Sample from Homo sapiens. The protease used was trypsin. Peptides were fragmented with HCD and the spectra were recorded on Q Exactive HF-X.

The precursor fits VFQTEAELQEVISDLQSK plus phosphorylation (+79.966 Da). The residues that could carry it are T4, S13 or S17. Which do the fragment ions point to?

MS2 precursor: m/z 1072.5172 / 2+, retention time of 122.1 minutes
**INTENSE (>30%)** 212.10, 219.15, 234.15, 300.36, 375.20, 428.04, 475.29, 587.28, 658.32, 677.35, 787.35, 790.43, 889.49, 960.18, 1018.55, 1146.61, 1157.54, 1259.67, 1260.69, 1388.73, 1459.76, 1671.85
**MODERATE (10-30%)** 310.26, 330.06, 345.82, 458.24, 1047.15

The evidence from y6 at 677.35, y7 at 790.43 and y12 at 1388.73 fits T4 and not S13. Ion(s) y6 at 677.35, y7 at 790.43 and y12 at 1388.73: match for T4, no match for S17. The modification is assigned to T4: VFQT(ph)EAELQEVISDLQSK.

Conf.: near certain, 99%
Peak annotations: a2 at 219.15, y2 at 234.15, b3 at 375.20, b4-H3PO4 at 458.24, y4 at 475.29, b5-H3PO4 at 587.28, b6-H3PO4 at 658.32, y6 at 677.35, b7-H3PO4 at 787.35, y7 at 790.43, y8 at 889.49, y9 at 1018.55, y10 at 1146.61, b10-H3PO4 at 1157.54, y11 at 1259.67, y11 M+1 at 1260.69, y12 at 1388.73, y13 at 1459.76, y15-H3PO4 at 1671.85